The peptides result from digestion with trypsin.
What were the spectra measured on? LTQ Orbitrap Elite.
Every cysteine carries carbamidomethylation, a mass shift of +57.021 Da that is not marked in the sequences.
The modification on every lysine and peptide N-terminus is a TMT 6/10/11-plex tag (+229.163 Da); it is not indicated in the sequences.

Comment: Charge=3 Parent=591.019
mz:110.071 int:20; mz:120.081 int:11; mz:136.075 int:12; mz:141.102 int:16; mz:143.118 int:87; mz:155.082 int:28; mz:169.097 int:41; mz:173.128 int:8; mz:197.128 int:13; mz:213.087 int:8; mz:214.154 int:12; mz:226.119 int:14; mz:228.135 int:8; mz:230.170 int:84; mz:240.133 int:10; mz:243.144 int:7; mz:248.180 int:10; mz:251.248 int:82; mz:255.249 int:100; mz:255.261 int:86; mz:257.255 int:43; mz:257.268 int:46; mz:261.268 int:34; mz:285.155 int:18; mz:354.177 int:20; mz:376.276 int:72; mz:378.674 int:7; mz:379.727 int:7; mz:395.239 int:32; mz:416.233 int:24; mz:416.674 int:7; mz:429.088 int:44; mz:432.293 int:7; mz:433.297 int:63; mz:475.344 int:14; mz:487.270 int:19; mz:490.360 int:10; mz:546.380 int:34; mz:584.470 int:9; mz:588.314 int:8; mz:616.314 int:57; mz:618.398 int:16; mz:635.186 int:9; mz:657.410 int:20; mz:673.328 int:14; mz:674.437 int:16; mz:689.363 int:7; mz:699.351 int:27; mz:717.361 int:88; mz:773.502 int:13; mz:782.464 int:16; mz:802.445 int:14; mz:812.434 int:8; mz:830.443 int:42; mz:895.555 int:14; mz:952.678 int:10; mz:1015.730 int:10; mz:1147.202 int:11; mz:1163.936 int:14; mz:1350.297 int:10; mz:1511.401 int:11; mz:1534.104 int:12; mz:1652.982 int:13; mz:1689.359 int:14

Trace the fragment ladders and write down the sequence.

Precursor m/z 591.019 at 3+ works out to 1770.035 Da neutral mass.

We read the y series from the C-terminus, starting from water plus a proton (19.018):
y1 376.276: +357.258 = K(+229.16)
y2 433.297: +57.021 = G
y3 546.380: +113.083 = L/I
y4 674.437: +128.057 = Q
y5 773.502: +99.065 = V
Interval from the last y ion to the full peptide (MH+): 997.54 = an open gap

b ions: N-terminus first, starting mass one proton (1.007):
b? 416.233: +415.226 = a gap that fits W, or A + D, or E + G, after taking off the terminal +229.16 (order open)
b? 487.270: +71.037 = A
b? 616.314: +129.044 = E
b? 717.361: +101.047 = T
b? 830.443: +113.082 = L/I

b 830.443 plus y 773.502 differs from the neutral mass plus two protons by 168.10 = a gap that fits A + P (order open)

Combined: [415.226 Da]AETL[168.10 Da]VQLGK. These steps give only the mass of each gap. L stands for leucine or isoleucine, which have the same mass.

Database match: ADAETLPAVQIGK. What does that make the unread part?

415.226 = (tmt)-AD (calculated 415.227)
168.10 = PA (calculated 168.090)
Whole peptide: calculated 1770.029 Da, measured 1770.035.

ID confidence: 99%
Ions assigned:
* 717.361 = b5
* 230.170 = whole tag
* 376.276 = y1
* 433.297 = y2
* 616.314 = b4
* 830.443 = b6
* 546.380 = y3
* 699.351 = b5-H2O
* 416.233 = b2
* 657.410 = y4-NH3
* 487.270 = b3
* 674.437 = y4
* 802.445 = a6
* 773.502 = y5
* 588.314 = a4
* 812.434 = b6-H2O
* 689.363 = a5